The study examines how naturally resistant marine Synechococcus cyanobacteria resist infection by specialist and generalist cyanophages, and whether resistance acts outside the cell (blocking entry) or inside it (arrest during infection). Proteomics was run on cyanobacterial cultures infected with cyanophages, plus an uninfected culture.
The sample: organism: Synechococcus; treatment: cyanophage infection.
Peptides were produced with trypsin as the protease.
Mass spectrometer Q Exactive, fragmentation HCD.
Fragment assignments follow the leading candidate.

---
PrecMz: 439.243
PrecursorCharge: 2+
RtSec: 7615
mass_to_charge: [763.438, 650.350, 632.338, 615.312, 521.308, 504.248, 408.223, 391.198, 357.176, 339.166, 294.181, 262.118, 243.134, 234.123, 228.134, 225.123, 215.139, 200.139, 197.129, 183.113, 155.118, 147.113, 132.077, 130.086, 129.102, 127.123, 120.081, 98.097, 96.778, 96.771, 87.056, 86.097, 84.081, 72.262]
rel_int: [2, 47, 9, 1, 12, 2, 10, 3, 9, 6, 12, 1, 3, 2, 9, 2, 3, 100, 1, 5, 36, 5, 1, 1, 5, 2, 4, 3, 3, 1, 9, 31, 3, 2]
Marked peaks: y1 = 147.113 | y2 = 294.181 | y3 = 408.223 | y4 = 521.308 | y5 = 650.350 | y6 = 763.438 | b2 = 228.134 | b3 = 357.176 | y1-H2O = 129.102 | y1-NH3 = 130.086 | y3-NH3 = 391.198 | y5-H2O = 632.338 | b3-H2O = 339.166 | a1 = 87.056 | a2 = 200.139 | int IE-CO = 215.139 | int IE-H2O = 225.123 | int NF-CO = 234.123 | int IE = 243.134 | int NF = 262.118 | int ELNF = 504.248 | immonium K-NH3 = 84.081 | immonium L/I = 86.097 | immonium F = 120.081
Best candidate: [+57.0215]-GIELNFK
Certainty: probable, 85%
Other candidates: something unlisted (outside chance, 15%)
Mods: carbamidomethylation on the N-terminus
Chemical formula: C40H64N10O12
Calculated monoisotopic mass: 876.4705 Da
Neutral mass: 876.471 Da
Residues the ladder does not order: none